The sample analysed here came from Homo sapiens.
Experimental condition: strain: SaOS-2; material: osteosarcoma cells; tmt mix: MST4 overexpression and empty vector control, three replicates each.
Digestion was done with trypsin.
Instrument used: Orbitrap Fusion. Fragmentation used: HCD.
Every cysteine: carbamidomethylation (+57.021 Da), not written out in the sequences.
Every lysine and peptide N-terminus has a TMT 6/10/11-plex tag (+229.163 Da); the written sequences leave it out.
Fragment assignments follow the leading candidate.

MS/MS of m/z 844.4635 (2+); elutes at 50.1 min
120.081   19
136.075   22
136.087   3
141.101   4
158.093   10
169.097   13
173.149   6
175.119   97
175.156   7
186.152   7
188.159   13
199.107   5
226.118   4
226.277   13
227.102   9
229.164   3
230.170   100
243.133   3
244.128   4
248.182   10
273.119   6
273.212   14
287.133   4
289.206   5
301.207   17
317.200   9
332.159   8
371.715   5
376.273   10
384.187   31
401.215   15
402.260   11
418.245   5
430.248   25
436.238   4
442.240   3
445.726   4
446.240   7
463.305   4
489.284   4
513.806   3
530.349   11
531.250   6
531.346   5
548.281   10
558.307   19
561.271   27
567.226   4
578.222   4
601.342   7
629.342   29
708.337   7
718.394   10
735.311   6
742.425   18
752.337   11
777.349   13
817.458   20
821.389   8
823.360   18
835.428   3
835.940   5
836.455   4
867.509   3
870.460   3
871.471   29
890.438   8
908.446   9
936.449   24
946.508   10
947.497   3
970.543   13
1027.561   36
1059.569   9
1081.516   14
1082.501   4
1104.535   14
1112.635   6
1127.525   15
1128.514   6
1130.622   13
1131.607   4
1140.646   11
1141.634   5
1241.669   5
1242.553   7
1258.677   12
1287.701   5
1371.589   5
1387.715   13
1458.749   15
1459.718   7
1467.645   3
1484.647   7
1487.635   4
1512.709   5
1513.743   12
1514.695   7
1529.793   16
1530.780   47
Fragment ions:
175.119 y1 +R
401.215 y3 +PE
548.281 y4 +F
718.394 y6 +GI
817.458 y7 +V
946.508 y8 +E
1059.569 y9 +I
1130.622 y10 +A
1258.677 y11 +Q
1387.715 y12 +E
301.207 b1 +A
430.248 b2 +E
558.307 b3 +Q
629.342 b4 +A
742.425 b5 +I
871.471 b6 +E
970.543 b7 +V
1027.561 b8 +G
1140.646 b9 +I
1287.701 b10 +F
158.093 y1-NH3
287.133 y2-NH3
384.187 y3-NH3
531.250 y4-NH3
1241.669 y11-NH3
273.212 a1
402.260 a2
835.940 parent-NH3^2
199.107 internal PE-CO
227.102 internal PE
243.133 internal IE
120.081 imm F
230.170 tag ion
Assignment: AEQAIEVGIFPER
How sure: near certain, 99%
Close rivals: none in contention
Modifications: only the fixed ones
Precursor error: -1.1 ppm
Bond coverage: 11 of 12
Measured neutral mass: 1686.912 Da